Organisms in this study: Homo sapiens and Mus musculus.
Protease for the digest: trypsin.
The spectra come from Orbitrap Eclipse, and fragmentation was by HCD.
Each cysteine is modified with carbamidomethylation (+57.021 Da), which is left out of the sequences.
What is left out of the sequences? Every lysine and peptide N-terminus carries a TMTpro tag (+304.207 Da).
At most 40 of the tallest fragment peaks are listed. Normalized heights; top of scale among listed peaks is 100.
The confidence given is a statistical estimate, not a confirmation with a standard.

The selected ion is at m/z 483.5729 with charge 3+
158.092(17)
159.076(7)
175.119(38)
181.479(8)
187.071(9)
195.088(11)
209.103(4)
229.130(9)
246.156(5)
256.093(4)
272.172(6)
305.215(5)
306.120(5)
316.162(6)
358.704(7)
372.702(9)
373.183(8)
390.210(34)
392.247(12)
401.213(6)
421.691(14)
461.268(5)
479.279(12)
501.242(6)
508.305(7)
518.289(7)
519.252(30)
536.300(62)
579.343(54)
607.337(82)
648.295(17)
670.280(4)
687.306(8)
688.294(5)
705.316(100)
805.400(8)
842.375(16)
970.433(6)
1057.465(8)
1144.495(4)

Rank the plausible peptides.
SSGAHGEEGSAR [0.99]

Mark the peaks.
y(1): 175.119
y(2): 246.156
y(4): 390.210
y(5): 519.252
y(6): 648.295
y(7): 705.316
y(8): 842.375
y(8) 2+: 421.691
y(10): 970.433
y(11): 1057.465
b(1): 392.247
b(2): 479.279
b(3): 536.300
b(4): 607.337
b(5) 2+: 372.702
b(6) 2+: 401.213
y(1)-NH3: 158.092
y(2)-NH3: 229.130
y(3)-NH3: 316.162
y(4)-NH3: 373.183
y(5)-H2O: 501.242
y(7)-H2O: 687.306
y(7)-NH3: 688.294
b(2)-H2O: 461.268
b(3)-H2O: 518.289
a(3): 508.305
a(4): 579.343
int SA: 159.076
int GE: 187.071
int HG: 195.088
int AH: 209.103
tag ion: 305.215

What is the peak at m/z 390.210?
m/z 390.210 is labelled y(4), which refers to the last 4 residues (GSAR), charge 1+.